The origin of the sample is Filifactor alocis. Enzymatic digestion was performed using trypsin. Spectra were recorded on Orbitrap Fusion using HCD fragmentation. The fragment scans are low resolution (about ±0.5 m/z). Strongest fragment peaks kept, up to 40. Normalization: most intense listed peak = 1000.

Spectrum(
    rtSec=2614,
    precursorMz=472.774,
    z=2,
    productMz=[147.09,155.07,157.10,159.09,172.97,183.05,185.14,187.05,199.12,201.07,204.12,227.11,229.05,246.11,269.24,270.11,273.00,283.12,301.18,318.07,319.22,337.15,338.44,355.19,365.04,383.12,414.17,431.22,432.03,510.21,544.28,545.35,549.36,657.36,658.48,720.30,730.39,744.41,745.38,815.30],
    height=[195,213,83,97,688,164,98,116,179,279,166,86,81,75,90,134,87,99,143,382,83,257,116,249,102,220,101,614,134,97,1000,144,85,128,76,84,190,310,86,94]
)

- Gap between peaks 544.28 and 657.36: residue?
  The match is leucine or isoleucine (L/I): gap 113.08, residue mass 113.08.

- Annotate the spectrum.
  147.09 is y1 | 204.12 is y2 | 318.07 is y3 | 431.22 is y4 | 544.28 is y5 | 657.36 is y6 | 744.41 is y7 | 201.07 is b2 | 187.05 is y2-NH3 | 414.17 is y4-NH3 | 183.05 is b2-H2O | 270.11 is b3-H2O | 383.12 is b4-H2O | 172.97 is a2 | 432.03 is y4 iso1 | 545.35 is y5 iso1 | 745.38 is y7 iso1

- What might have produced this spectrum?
  EASIILNGK
Assignment confidence: 99%
Other contenders: n/a

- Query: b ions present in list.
  b2.